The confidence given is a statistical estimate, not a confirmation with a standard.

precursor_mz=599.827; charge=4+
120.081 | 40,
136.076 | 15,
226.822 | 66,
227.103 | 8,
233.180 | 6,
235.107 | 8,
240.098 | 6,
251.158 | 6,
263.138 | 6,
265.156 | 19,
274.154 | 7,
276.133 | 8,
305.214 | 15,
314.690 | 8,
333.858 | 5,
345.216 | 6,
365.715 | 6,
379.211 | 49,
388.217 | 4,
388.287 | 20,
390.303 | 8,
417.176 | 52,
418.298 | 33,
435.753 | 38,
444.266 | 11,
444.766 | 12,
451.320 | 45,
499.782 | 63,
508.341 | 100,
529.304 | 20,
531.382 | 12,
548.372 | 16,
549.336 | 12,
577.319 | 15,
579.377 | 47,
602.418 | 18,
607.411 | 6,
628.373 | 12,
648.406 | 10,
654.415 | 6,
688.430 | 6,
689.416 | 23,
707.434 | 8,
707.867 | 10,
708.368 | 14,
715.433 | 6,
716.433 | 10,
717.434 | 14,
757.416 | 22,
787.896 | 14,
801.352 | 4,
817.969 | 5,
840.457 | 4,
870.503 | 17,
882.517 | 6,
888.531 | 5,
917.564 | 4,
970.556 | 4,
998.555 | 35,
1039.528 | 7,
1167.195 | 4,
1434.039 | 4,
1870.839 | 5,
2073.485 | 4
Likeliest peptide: (+304.21)-SHVELQPGFDFQQAGK(+304.21)
ID confidence: secure
Mods: a TMTpro tag on the N-terminus and a TMTpro tag on K16; Monoisotopic mass: 2395.2781 Da; Intensity explained: 58%; Cleavages seen: 10 of 15; Order not fixed by the main ion series: S1-H2, P7-D10, F11-Q12
Fragment assignments: F immonium at 120.08; b2++ at 265.16; int(FQ) at 276.13; whole tag at 305.21; b3++ at 314.69; b4++ at 379.21; int(PGFD) at 417.18; b5++ at 435.75; y1+ at 451.32; b6++ at 499.78; y2+ at 508.34; b2+ at 529.30; y3+ at 579.38; b3+ at 628.37; y4+ at 707.43; b10++ at 707.87; b10++ iso1 at 708.37; b4+ at 757.42; b5+ at 870.50; a6+ at 970.56; b6+ at 998.56

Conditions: Proteins were proteolysed with trypsin. Spectrometer: Orbitrap Fusion Lumos.